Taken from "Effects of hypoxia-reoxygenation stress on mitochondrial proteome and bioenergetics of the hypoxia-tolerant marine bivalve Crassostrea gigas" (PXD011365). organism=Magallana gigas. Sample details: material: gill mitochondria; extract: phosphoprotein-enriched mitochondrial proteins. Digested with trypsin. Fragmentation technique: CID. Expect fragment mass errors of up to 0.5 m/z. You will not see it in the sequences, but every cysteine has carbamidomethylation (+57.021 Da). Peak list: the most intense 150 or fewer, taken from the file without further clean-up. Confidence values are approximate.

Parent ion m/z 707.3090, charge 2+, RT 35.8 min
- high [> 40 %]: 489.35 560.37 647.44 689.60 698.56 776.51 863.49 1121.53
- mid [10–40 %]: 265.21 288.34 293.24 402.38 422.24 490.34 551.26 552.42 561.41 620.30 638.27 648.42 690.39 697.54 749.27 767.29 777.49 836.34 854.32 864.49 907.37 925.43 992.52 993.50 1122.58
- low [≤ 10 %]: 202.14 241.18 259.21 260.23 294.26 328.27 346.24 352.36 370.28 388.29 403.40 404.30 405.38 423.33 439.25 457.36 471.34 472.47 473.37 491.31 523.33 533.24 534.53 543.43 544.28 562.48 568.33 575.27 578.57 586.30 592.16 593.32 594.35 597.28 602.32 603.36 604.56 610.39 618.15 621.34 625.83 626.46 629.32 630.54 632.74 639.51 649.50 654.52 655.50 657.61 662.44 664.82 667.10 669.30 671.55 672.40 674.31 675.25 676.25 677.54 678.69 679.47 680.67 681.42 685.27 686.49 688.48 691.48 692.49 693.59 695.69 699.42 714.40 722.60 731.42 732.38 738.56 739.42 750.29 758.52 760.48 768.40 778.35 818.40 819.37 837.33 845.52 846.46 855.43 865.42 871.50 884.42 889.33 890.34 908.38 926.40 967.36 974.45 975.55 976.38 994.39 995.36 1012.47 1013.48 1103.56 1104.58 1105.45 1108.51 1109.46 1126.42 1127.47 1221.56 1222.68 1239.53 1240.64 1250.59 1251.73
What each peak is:
m/z 288.34: y2+ +LR
m/z 402.38: y3+ +N
m/z 489.35: y4+ +S
m/z 560.37: y5+ +A
m/z 647.44: y6+ +S
m/z 776.51: y7+ +E
m/z 863.49: y8+ +S
m/z 992.52: y9+ +E
m/z 1121.53: y10+ +E
m/z 1250.59: y11+ +E
m/z 293.24: b2+ +YE
m/z 422.24: b3+ +E
m/z 551.26: b4+ +E
m/z 638.27: b5+ +S
m/z 767.29: b6+ +E
m/z 854.32: b7+ +S
m/z 925.43: b8+ +A
m/z 1012.47: b9+ +S
m/z 1126.42: b10+ +N
m/z 1239.53: b11+ +L
m/z 471.34: y4-H2O+
m/z 758.52: y7-H2O+
m/z 845.52: y8-H2O+
m/z 1103.56: y10-H2O+
m/z 533.24: b4-H2O+
m/z 620.30: b5-H2O+
m/z 749.27: b6-H2O+
m/z 836.34: b7-H2O+
m/z 907.37: b8-H2O+
m/z 1108.51: b10-H2O+
m/z 1221.56: b11-H2O+
m/z 265.21: a2+
m/z 523.33: a4+
m/z 610.39: a5+
m/z 698.56: precursor-H2O++
m/z 403.40: y3+ isotope
m/z 423.33: b3+ isotope
m/z 490.34: y4+ isotope
m/z 552.42: b4+ isotope
m/z 621.34: b5-H2O+ isotope
m/z 648.42: y6+ isotope
m/z 750.29: b6-H2O+ isotope
m/z 768.40: b6+ isotope
m/z 777.49: y7+ isotope
m/z 837.33: b7-H2O+ isotope
m/z 855.43: b7+ isotope
m/z 864.49: y8+ isotope
m/z 908.38: b8-H2O+ isotope
m/z 926.40: b8+ isotope
m/z 993.50: y9+ isotope
m/z 1013.48: b9+ isotope
m/z 1122.58: y10+ isotope
m/z 1127.47: b10+ isotope
m/z 1240.64: b11+ isotope
m/z 1251.73: y11+ isotope
Candidate peptides:
1) YEEESESASNLR (0.99)
Formula: C57H88N16O26 | Monoisotopic mass: 1412.6056 Da | Mass error: -1.5 ppm | Bond coverage: 11 of 11 | Species: Magallana gigas | Order not fixed by the main ion series: none